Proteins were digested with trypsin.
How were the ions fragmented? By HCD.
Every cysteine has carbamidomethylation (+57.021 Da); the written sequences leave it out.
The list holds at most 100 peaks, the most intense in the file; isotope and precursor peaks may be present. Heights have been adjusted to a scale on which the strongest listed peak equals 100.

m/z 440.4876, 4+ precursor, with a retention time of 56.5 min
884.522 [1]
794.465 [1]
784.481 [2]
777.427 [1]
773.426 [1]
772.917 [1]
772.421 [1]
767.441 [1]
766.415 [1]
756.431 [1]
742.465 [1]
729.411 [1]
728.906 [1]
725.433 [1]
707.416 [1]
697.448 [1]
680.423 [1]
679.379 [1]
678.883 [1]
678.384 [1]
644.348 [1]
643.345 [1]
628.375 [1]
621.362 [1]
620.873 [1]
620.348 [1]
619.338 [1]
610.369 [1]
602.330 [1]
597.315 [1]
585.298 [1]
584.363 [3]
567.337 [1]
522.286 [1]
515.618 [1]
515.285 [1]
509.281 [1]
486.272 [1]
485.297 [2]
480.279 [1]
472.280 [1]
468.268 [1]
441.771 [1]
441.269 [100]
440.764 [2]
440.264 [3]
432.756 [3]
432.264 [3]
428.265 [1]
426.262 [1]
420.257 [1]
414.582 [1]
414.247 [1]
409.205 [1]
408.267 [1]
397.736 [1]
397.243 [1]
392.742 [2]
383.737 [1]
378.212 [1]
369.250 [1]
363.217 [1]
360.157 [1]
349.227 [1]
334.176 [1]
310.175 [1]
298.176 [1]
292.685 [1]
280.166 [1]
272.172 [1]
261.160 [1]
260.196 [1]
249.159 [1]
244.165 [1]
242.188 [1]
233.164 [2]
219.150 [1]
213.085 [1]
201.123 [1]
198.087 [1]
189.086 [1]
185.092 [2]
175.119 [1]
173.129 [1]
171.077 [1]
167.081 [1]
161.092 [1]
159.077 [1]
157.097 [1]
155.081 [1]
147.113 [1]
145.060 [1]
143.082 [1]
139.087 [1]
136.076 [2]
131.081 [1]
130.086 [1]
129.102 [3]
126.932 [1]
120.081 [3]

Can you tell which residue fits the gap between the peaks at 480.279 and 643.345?
Difference 163.066, in line with tyrosine (Y) (residue mass 163.063).

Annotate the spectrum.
[(129.102, "y1-18"), (136.076, "immonium Y"), (147.113, "y1"), (772.421, "y13^2"), (678.384, "y11^2"), (728.906, "y12^2"), (480.279, "y4"), (729.411, "y12^2+i"), (145.060, "b2"), (515.285, "y13^3"), (130.086, "y1-17"), (643.345, "y5"), (772.917, "y13^2+i"), (620.873, "y10^2"), (678.883, "y11^2+i"), (515.618, "y13^3+i"), (310.175, "y2"), (756.431, "y6"), (884.522, "y7"), (198.087, "b3-18"), (644.348, "y5+i"), (414.247, "y10^3"), (414.582, "y10^3+i"), (486.272, "y12^3"), (679.379, "y11^2+2i")]

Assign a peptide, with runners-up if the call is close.
1) GSASTDDKLKLYGLYK	99%

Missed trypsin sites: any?
It contains 2, located after K8 and K10.

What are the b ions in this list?
b2.